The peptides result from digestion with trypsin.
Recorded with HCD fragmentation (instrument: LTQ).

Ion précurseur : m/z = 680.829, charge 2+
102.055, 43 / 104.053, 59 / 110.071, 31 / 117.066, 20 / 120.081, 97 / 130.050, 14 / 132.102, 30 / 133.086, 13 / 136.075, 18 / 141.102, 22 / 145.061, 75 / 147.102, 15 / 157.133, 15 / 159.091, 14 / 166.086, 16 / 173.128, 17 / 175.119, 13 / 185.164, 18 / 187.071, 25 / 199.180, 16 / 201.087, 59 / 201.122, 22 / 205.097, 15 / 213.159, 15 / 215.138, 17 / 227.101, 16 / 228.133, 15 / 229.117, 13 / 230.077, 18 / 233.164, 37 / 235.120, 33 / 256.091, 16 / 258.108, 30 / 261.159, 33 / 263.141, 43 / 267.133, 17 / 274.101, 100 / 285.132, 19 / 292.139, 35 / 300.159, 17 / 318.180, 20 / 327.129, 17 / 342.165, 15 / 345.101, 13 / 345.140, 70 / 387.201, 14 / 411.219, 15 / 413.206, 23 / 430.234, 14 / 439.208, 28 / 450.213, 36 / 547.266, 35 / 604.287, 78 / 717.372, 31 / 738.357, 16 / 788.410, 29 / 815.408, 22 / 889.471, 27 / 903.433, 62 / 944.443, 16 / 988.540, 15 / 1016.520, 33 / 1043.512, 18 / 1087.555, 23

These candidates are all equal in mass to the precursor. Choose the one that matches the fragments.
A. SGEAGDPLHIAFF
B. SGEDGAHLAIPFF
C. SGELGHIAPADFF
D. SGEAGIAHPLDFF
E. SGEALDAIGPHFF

It's E: SGEALDAIGPHFF. Looking at matched b and y ions, we get 6 for A, 4 for B, 4 for C, 6 for D and 12 for E.

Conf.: high, 99%
Assigned peaks: y1 (166.086) | y3 (450.213) | y4 (547.266) | y5 (604.287) | y6 (717.372) | y7 (788.410) | y8 (903.433) | y9 (1016.520) | y10 (1087.555) | b2 (145.061) | b3 (274.101) | b4 (345.140) | b3-H2O (256.091) | b4-H2O (327.129) | a2 (117.066) | internal-GE (187.071) | internal-EA (201.087) | internal-LD-CO (201.122) | internal-LD (229.117) | internal-PH (235.120) | internal-GEA (258.108) | internal-HF (285.132) | internal-GPH (292.139) | internal-GPHF (439.208) | Imm-E (102.055) | Imm-H (110.071) | Imm-F (120.081)